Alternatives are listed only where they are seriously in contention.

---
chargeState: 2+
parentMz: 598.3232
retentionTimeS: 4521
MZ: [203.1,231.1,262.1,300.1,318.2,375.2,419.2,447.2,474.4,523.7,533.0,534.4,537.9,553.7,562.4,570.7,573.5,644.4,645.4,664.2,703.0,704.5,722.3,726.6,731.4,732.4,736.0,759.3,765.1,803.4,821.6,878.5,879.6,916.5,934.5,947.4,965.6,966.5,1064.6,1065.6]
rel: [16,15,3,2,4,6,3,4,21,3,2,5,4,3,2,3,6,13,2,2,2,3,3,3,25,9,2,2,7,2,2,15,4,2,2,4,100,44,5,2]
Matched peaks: a2 at 203.1, b2 at 231.1, y2 at 262.1, b3-H2O at 300.1, b3 at 318.2, y3 at 375.2, b4-H2O at 447.2, y4 at 474.4, b5-H2O at 534.4, y5 at 573.5, y6 at 644.4, y6 13C at 645.4, b7-H2O at 704.5, b7 at 722.3, y7 at 731.4, y7 13C at 732.4, b8-H2O at 803.4, b8 at 821.6, y8 at 878.5, y8 13C at 879.6, b9-H2O at 916.5, b9 at 934.5, y9-H2O at 947.4, y9 at 965.6, y9 13C at 966.5, y10 at 1064.6, y10 13C at 1065.6
ID: MVSFSAVVIDK, 99%
Formula: C54H90N12O16S
Theoretical neutral mass: 1194.6318 Da
Precursor error: +0.0 ppm
Bonds covered: 9 of 10
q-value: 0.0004
Observed mass: 1194.632 Da
Order not shown by the fragments: D10-K11

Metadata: The study covers Mesomycoplasma hyopneumoniae 232 and Mycoplasma feriruminatoris. Sample details: strain: 232; material: cells; medium: Hayflick medium without glucose with 0.5% sodium pyruvate; time: 48 h growth. Protein cleavage by trypsin. Acquired on LTQ Orbitrap Velos with CID. Expect fragment mass errors of up to 0.5 m/z.